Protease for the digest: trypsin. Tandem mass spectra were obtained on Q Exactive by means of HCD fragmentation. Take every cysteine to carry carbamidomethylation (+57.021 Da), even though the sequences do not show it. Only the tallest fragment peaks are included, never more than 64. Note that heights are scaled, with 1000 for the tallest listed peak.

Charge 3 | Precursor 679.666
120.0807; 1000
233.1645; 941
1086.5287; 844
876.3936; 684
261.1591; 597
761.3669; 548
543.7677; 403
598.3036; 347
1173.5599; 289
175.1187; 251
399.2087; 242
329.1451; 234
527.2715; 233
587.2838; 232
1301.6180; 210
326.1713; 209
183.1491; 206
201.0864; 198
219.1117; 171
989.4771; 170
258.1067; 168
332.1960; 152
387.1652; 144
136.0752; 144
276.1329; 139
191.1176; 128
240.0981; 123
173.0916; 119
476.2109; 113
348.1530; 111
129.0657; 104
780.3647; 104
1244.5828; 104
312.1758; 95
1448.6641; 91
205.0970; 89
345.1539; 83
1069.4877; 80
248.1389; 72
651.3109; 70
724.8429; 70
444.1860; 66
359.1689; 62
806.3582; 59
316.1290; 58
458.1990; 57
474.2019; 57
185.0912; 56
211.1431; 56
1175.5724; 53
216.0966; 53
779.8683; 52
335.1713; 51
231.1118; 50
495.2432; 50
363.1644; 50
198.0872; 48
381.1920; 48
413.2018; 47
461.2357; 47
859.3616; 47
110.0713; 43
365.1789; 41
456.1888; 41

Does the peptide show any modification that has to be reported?
Modifications to report: none.

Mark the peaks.
175.1187 is y1 +R, 312.1758 is y2 +H, 399.2087 is y3 +S, 527.2715 is y4 +Q, 598.3036 is y5 +A, 761.3669 is y6 +Y, 876.3936 is y7 +D, 989.4771 is y8 +I, 495.2432 is y8^2, 1086.5287 is y9 +P, 543.7677 is y9^2, 1173.5599 is y10 +S, 587.2838 is y10^2, 1301.6180 is y12 +GA, 651.3109 is y12^2, 724.8429 is y13^2 +F, 261.1591 is b2 +IF, 332.1960 is b3 +A, 461.2357 is b4 +E, 859.3616 is y7-17, 779.8683 is y14-18^2, 780.3647 is y14-17^2, 233.1645 is a2, 129.0657 is GA internal, 173.0916 is AE-28 internal, 183.1491 is PI-28 internal, 185.0912 is SP internal, 191.1176 is FA-28 internal, 198.0872 is QS-18 internal, 201.0864 is AE internal, 205.0970 is FG internal, 211.1431 is PI internal, 216.0966 is QS internal, 219.1117 is FA internal, 240.0981 is EQ-18 internal, 248.1389 is QF-28 internal, 258.1067 is EQ internal, 276.1329 is QF internal, 326.1713 is PID internal, 329.1451 is AEQ internal, 348.1530 is FAE internal, 363.1644 is YAQ internal, 413.2018 is SPID internal, 476.2109 is FAEQ internal, 110.0713 is imm. H, 120.0807 is imm. F, 136.0752 is imm. Y

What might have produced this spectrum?
IFAEQFGASPIDYAQSHR (near certain, 99%)

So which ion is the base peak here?
At m/z 120.0807: imm. F, corresponding to the immonium ion of phenylalanine.

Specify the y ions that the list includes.
y1, y2, y3, y4, y5, y6, y7, y8, y9, y10, y12 and y13.